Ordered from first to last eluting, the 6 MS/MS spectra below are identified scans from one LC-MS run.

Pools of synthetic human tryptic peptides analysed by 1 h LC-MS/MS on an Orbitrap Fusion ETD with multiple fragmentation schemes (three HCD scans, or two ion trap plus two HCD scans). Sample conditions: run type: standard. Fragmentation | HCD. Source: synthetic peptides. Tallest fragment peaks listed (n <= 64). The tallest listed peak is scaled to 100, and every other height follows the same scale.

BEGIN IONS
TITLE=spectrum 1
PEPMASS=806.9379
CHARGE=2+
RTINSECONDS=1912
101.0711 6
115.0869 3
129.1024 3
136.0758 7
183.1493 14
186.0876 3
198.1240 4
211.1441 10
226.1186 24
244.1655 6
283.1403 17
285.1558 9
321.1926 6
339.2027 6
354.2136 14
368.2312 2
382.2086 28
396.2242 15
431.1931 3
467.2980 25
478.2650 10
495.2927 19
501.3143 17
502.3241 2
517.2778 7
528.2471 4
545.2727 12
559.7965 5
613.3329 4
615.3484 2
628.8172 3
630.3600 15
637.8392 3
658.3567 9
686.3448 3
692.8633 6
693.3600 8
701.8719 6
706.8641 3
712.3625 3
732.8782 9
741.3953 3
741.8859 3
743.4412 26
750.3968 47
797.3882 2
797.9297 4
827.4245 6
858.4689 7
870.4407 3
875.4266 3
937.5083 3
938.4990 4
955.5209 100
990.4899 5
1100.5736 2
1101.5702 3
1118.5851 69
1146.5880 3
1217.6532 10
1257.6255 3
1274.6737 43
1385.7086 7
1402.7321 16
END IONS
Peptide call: LPQGVYPDLETRPK - secure, 99%
Order not fixed by the main ion series: T11-R12, P13-K14
Peak labels:
y8: 955.5209
y9: 1118.5851
y13 2+: 750.3968
y11: 1274.6737
int(PQGV): 382.2086
y6: 743.4412
a5: 467.2980
int(PQ): 226.1186
b5: 495.2927
int(PQG): 283.1403
y4: 501.3143
y12: 1402.7321
b4: 396.2242
y5: 630.3600
a2: 183.1493
int(PQGVY): 545.2727
y10: 1217.6532
b2: 211.1441
y8 2+: 478.2650
int(QGV): 285.1558
b6: 658.3567
y12-NH3 2+: 693.3600
y12-NH3: 1385.7086
y7: 858.4689
imm(Y): 136.0758
y12-H2O 2+: 692.8633
y12 2+: 701.8719
imm(Q): 101.0711
b3: 339.2027
b3-H2O: 321.1926
y2: 244.1655
y9 2+: 559.7965
precursor-H2O 2+: 797.9297
int(PQ-CO): 198.1240
y8-NH3: 938.4990
y5-NH3: 613.3329
int(PDLETR): 712.3625
int(QG): 186.0876
y13-NH3 2+: 741.8859
y1-H2O: 129.1024
y9-H2O 13C: 1101.5702
y11 2+: 637.8392
b8: 870.4407
y13-H2O 2+: 741.3953
y8-H2O: 937.5083
y9-H2O: 1100.5736
a4: 368.2312

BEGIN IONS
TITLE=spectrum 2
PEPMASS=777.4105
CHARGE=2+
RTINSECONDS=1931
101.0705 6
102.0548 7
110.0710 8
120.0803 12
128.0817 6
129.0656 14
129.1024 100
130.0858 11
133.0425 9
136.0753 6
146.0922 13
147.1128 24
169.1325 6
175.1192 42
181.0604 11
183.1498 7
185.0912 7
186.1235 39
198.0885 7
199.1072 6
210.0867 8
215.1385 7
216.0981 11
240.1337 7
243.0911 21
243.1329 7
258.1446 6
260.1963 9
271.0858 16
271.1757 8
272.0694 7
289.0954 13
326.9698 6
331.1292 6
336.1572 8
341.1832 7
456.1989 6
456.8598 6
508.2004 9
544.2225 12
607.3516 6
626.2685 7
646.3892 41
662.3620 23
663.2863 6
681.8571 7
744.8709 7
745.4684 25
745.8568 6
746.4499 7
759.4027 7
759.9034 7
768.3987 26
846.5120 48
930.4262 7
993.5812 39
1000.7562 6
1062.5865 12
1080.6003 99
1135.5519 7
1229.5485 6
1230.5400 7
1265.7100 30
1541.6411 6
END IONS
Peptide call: QC(+57.02)GKSFTVGSTLIR - secure, 99%
Order not fixed by the main ion series: Q1-C2, G3-K4, G9-I13
Peak labels:
y10: 1080.6003
y8: 846.5120
y1: 175.1192
y6: 646.3892
y9: 993.5812
int(GK): 186.1235
y12: 1265.7100
precursor-H2O 2+: 768.3987
y7: 745.4684
b2-H2O: 271.0858
b2: 289.0954
y10-H2O: 1062.5865
b5-NH3: 544.2225
imm(F): 120.0803
imm(C(cam)): 133.0425
y2-NH3: 271.1757
int(SFT): 336.1572
b2-NH3: 272.0694
int(TVG-H2O): 240.1337
int(TL): 215.1385
b4-H2O: 456.1989
int(TVG): 258.1446
a1: 101.0705

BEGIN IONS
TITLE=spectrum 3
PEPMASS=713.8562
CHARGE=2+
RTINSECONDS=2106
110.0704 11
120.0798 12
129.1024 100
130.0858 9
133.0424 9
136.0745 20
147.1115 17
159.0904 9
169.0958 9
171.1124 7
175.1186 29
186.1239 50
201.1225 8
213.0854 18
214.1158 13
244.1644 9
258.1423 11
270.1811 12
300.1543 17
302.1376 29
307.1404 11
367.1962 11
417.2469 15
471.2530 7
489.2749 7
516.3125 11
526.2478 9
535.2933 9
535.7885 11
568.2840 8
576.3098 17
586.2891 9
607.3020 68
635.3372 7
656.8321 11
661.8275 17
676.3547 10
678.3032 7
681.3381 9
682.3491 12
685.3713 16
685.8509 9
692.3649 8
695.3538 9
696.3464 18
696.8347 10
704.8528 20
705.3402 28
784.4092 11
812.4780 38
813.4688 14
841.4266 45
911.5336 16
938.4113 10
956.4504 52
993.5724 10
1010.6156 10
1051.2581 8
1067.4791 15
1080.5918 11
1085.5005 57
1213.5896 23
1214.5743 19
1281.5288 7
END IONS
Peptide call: NVKEDGAHSAATAR - secure, 99%
Order not fixed by the main ion series: A7-H8, A10-A13
Peak labels:
y12 2+: 607.3020
y11: 1085.5005
y10: 956.4504
a2: 186.1239
y9: 841.4266
y1: 175.1186
precursor-NH3 2+: 705.3402
y12: 1213.5896
precursor-H2O 2+: 704.8528
y7-NH3: 696.3464
y6: 576.3098
y11-H2O: 1067.4791
b2: 214.1158
imm(H): 110.0704
int(KE): 258.1423
y13 2+: 656.8321
y8: 784.4092
y7-H2O: 695.3538
b5: 586.2891
b4: 471.2530
y5: 489.2749

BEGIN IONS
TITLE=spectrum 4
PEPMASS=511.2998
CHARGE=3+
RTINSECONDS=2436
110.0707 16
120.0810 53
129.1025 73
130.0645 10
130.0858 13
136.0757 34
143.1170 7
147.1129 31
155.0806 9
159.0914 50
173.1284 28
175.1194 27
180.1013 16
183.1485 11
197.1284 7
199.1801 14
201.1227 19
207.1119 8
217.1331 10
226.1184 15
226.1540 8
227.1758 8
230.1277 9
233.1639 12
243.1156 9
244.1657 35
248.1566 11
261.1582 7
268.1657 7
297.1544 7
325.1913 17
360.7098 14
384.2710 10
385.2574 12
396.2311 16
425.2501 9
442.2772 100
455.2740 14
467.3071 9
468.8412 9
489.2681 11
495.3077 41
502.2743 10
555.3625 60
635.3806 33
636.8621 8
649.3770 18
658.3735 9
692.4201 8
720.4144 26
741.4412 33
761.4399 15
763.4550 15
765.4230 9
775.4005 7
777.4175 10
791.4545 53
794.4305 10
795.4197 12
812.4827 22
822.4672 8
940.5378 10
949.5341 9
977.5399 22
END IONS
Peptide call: RLPQPGAAWIGPLR - secure, 99%
Order not fixed by the main ion series: R1-Q4, P12-L13
Peak labels:
y4: 442.2772
y5: 555.3625
b8: 791.4545
imm(W): 159.0914
b4: 495.3077
y6: 741.4412
y1: 175.1194
b7: 720.4144
y7: 812.4827
b9: 977.5399
b6: 649.3770
b6 2+: 325.1913
b8 2+: 396.2311
a8: 763.4550
int(PQ): 226.1184
b7 2+: 360.7098
y3: 385.2574
b9 2+: 489.2681
b4 2+: 248.1566
y9: 940.5378
int(PG): 155.0806
a4: 467.3071
a9: 949.5341
y4-NH3: 425.2501
a7: 692.4201
int(IGP): 268.1657
int(PGAA): 297.1544

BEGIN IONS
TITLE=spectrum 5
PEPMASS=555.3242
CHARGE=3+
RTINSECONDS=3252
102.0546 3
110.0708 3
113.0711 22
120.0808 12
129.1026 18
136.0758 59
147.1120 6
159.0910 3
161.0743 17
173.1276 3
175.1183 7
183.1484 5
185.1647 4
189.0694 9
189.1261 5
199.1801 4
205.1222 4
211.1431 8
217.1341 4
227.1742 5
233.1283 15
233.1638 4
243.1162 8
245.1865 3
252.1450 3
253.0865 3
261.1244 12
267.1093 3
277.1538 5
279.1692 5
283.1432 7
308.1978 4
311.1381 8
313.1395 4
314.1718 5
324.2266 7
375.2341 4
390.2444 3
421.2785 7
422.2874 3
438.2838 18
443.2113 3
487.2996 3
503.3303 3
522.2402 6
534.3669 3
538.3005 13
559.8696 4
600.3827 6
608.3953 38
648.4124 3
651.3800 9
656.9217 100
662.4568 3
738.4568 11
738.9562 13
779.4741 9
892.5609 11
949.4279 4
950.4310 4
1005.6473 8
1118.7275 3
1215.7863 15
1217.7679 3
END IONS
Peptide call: GMYPPLLLKIYLSR - secure, 99%
Order not fixed by the main ion series: G1-M2, L12-S13
Peak labels:
y11 2+: 656.9217
imm(Y): 136.0758
y10 2+: 608.3953
y11 3+: 438.2838
a2: 161.0743
y10: 1215.7863
int(YP-CO): 233.1283
y4: 538.3005
y12 2+ 13C: 738.9562
int(YP): 261.1244
y12 2+: 738.4568
y7: 892.5609
y6: 779.4741
y5: 651.3800
b2: 189.0694
int(PL): 211.1431
y8: 1005.6473
y1: 175.1183
int(PLL): 324.2266
int(PPLL): 421.2785
int(LL): 227.1742
int(PL-CO): 183.1484
int(IY): 277.1538
y3: 375.2341
y9 2+: 559.8696
int(PPL): 308.1978
int(LL-CO): 199.1801
y9: 1118.7275
int(PPLLLK): 662.4568
y8 2+: 503.3303
y11-NH3 2+: 648.4124
y6 2+: 390.2444
int(PPLLL): 534.3669

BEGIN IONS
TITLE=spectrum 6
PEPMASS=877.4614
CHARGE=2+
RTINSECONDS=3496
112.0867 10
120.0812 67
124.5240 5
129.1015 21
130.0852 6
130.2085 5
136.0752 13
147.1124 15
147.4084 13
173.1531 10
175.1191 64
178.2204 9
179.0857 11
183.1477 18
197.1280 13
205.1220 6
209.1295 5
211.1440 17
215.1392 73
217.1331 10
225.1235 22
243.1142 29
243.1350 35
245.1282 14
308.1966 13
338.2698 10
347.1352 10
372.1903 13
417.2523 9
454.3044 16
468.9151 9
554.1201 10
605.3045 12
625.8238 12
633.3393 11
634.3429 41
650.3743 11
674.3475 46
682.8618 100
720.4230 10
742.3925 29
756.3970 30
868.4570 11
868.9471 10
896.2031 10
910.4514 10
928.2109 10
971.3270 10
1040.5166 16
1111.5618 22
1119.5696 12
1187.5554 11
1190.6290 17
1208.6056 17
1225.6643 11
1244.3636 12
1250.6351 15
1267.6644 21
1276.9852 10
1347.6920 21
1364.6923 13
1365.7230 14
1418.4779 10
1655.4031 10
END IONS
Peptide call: ELFPPLFMEAFTRR - probable, 90%
Order not fixed by the main ion series: E1-L2, P5-F7, M8-E9, A10-R13
Peak labels:
y11 2+: 682.8618
a2: 215.1392
imm(F): 120.0812
y1: 175.1191
y11-NH3 2+: 674.3475
b2: 243.1350
y12 2+: 756.3970
b2-H2O: 225.1235
y10: 1267.6644
y11-NH3: 1347.6920
int(PL-CO): 183.1477
int(PL): 211.1440
y10-NH3: 1250.6351
int(FP): 245.1282
b3-H2O: 372.1903
int(PPL): 308.1966
y10-NH3 2+: 625.8238
y5: 650.3743
precursor-H2O 2+: 868.4570
imm(R-NH3): 112.0867
int(FP-CO): 217.1331
precursor-NH3 2+: 868.9471
y7: 910.4514